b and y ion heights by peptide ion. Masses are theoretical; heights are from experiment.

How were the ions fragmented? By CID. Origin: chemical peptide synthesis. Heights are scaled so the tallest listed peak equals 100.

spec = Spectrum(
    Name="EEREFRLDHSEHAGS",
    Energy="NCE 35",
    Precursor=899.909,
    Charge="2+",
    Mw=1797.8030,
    msms={371.167: (6.0, "y4"), 415.194: (2.0, "b3"), 480.749: (2.0, "b7++"), 500.210: (3.0, "y5"), 538.262: (3.0, "b8++"), 544.236: (7.0, "b4"), 554.760: (2.0, "y10++"), 587.242: (4.0, "y6"), 650.307: (2.0, "b10++"), 691.305: (2.0, "b5"), 692.816: (3.0, "y12++"), 714.829: (6.0, "b11++"), 724.301: (100.0, "y7"), 770.866: (23.0, "y13++"), 783.358: (6.0, "b12++"), 818.877: (5.0, "b13++"), 835.388: (39.0, "y14++"), 839.328: (5.0, "y8"), 847.406: (18.0, "b6"), 952.412: (3.0, "y9"), 960.490: (4.0, "b7"), 1075.517: (73.0, "b8"), 1108.513: (1.0, "y10"), 1212.576: (2.0, "b9"), 1255.581: (8.0, "y11"), 1384.624: (2.0, "y12"), 1428.650: (4.0, "b11")}
)

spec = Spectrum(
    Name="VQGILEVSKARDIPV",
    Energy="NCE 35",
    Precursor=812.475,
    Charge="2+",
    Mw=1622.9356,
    msms={285.156: (8.2, "b3"), 328.223: (6.1, "y3"), 398.240: (9.2, "b4"), 492.795: (6.1, "y9++"), 511.324: (7.1, "b5"), 513.303: (3.1, "b10++"), 557.317: (3.1, "y10++"), 591.354: (6.1, "b11++"), 599.351: (13.3, "y5"), 613.859: (8.2, "y11++"), 640.366: (12.2, "b6"), 648.867: (66.3, "b12++"), 670.388: (38.8, "y6"), 698.912: (21.4, "y13++"), 705.409: (100.0, "b13++"), 739.435: (21.4, "b7"), 753.936: (27.5, "b14++"), 762.941: (13.3, "y14++"), 798.483: (11.2, "y7"), 826.467: (2.0, "b8"), 885.515: (32.6, "y8"), 954.562: (7.1, "b9"), 984.584: (19.4, "y9"), 1025.599: (7.1, "b10"), 1113.626: (20.4, "y10"), 1181.700: (3.1, "b11"), 1226.710: (23.5, "y11"), 1296.727: (20.4, "b12"), 1396.816: (8.2, "y13"), 1409.811: (57.1, "b13")}
)

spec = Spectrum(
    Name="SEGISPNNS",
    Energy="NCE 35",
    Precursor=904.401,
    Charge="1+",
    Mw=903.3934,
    msms={334.136: (2.0, "y3"), 431.188: (100.0, "y4"), 474.219: (5.0, "b5"), 518.221: (65.0, "y5"), 571.272: (3.0, "b6"), 631.305: (1.0, "y6"), 685.315: (9.0, "b7"), 688.326: (23.0, "y7"), 799.358: (24.0, "b8"), 817.369: (3.0, "y8")}
)